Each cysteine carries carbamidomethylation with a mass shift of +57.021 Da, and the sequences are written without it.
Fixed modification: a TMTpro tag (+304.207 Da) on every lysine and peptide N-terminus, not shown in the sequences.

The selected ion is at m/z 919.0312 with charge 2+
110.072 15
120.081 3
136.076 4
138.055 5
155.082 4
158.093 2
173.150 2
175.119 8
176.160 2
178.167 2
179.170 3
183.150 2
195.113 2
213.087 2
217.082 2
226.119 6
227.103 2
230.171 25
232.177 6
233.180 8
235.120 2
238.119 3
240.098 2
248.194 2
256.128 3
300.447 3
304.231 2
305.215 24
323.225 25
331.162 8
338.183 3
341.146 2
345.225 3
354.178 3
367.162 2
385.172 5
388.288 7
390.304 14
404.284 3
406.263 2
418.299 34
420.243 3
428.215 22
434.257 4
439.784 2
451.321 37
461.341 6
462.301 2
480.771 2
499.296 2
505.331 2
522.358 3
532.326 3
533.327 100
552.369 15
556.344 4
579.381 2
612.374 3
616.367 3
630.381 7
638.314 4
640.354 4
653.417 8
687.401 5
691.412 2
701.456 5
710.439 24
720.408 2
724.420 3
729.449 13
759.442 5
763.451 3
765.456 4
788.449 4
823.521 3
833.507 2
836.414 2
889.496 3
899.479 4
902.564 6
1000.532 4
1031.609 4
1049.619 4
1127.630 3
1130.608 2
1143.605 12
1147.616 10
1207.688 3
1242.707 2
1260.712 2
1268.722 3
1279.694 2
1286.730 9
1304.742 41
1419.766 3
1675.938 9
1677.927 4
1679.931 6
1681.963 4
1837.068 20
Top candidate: LDPGTEPLGTTK
Confidence: secure
Modified residues: only the fixed ones
Intensity explained: 54%
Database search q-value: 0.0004
Source protein: Testis-expressed protein 264 (TEX264, Q9Y6I9)
Protein's organism: Homo sapiens
Peak identities:
  451.321 y1
  552.369 y2
  653.417 y3
  710.439 y4
  823.521 y5
  1049.619 y7
  1207.688 y9
  1304.742 y10
  1419.766 y11
  418.299 b1
  533.327 b2
  630.381 b3
  687.401 b4
  788.449 b5
  1127.630 b8
  902.564 y6-H2O
  1031.609 y7-H2O
  1286.730 y10-H2O
  612.374 b3-H2O
  899.479 b6-H2O
  390.304 a1
  505.331 a2
  1837.068 p
  155.082 int PG
  213.087 int DP
  227.103 int EP
  238.119 int PGT-H2O
  256.128 int PGT
  385.172 int PGTE
  305.215 cleaved tag

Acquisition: The sample was taken from Homo sapiens. The peptides result from digestion with trypsin. The mass spectrometer was Q Exactive HF-X. Fragment peaks have been charge-reduced to 1+ wherever their charge could be determined.